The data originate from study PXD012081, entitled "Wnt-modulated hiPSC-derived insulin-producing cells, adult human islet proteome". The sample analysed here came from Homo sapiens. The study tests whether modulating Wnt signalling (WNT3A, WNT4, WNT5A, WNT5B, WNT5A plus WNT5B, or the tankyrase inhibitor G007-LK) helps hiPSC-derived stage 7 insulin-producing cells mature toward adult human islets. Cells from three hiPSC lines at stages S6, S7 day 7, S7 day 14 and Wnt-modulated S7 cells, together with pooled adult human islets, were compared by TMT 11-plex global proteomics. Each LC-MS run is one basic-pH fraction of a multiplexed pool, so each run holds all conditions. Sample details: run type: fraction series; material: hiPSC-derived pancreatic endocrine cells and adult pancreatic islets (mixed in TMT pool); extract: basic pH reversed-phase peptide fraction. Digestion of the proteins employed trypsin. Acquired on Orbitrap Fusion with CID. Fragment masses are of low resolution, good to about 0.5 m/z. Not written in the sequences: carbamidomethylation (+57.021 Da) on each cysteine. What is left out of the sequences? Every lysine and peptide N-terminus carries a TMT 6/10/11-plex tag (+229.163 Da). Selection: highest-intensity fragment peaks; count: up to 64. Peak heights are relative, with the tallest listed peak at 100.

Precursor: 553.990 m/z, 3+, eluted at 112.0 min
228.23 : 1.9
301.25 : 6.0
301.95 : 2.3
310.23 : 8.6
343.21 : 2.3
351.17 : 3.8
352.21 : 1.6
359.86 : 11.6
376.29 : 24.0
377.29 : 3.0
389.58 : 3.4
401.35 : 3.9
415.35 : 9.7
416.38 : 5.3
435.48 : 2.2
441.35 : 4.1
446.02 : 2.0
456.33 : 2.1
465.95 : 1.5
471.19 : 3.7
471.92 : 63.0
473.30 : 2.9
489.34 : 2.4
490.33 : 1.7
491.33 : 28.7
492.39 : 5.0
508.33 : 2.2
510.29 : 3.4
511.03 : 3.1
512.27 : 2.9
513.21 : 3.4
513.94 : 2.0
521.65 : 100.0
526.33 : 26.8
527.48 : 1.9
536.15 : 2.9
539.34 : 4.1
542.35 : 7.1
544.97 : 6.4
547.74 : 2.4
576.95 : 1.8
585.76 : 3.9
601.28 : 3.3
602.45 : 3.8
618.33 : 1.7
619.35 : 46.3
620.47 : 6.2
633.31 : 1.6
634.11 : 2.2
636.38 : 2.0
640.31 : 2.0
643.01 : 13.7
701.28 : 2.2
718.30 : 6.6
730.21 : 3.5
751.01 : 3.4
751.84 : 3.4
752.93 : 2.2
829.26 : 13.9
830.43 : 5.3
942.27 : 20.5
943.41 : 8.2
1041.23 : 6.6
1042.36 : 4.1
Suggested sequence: EELEVLVQDK
Reliability: near certain, 99%
Competing matches: -
Chemical formula: C68[13C]8H128N14[15N]2O24; Monoisotopic mass: 1658.9496 Da; Intensity explained: 70%; Bonds covered: 6 of 9; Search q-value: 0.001; Protein: Dihydropyrimidinase-related protein 1 (CRMP1, Q14194); Taxon: Homo sapiens; Observed mass: 1658.948 Da; Order not shown by the fragments: E1-E4
Matched peaks:
228.23 : 1.9 ?
301.25 : 6.0 ?
301.95 : 2.3 ?
310.23 : 8.6 y3 2+
343.21 : 2.3 ?
351.17 : 3.8 ?
352.21 : 1.6 ?
359.86 : 11.6 y4 2+
376.29 : 24.0 y1
377.29 : 3.0 y1 iso1
389.58 : 3.4 ?
401.35 : 3.9 ?
415.35 : 9.7 b5 2+
416.38 : 5.3 ?
435.48 : 2.2 ?
441.35 : 4.1 ?
446.02 : 2.0 ?
456.33 : 2.1 ?
465.95 : 1.5 ?
471.19 : 3.7 ?
471.92 : 63.0 b6 2+
473.30 : 2.9 ?
489.34 : 2.4 ?
490.33 : 1.7 ?
491.33 : 28.7 y2
492.39 : 5.0 y2 iso1
508.33 : 2.2 ?
510.29 : 3.4 ?
511.03 : 3.1 ?
512.27 : 2.9 ?
513.21 : 3.4 ?
513.94 : 2.0 ?
521.65 : 100.0 b7 2+
526.33 : 26.8 ?
527.48 : 1.9 ?
536.15 : 2.9 ?
539.34 : 4.1 ?
542.35 : 7.1 ?
544.97 : 6.4 ?
547.74 : 2.4 ?
576.95 : 1.8 ?
585.76 : 3.9 ?
601.28 : 3.3 ?
602.45 : 3.8 ?
618.33 : 1.7 ?
619.35 : 46.3 y3
620.47 : 6.2 y3 iso1
633.31 : 1.6 ?
634.11 : 2.2 ?
636.38 : 2.0 ?
640.31 : 2.0 ?
643.01 : 13.7 b9 2+
701.28 : 2.2 y4-NH3
718.30 : 6.6 y4
730.21 : 3.5 b4
751.01 : 3.4 ?
751.84 : 3.4 ?
752.93 : 2.2 ?
829.26 : 13.9 b5
830.43 : 5.3 b5 iso1
942.27 : 20.5 b6
943.41 : 8.2 b6 iso1
1041.23 : 6.6 ?
1042.36 : 4.1 ?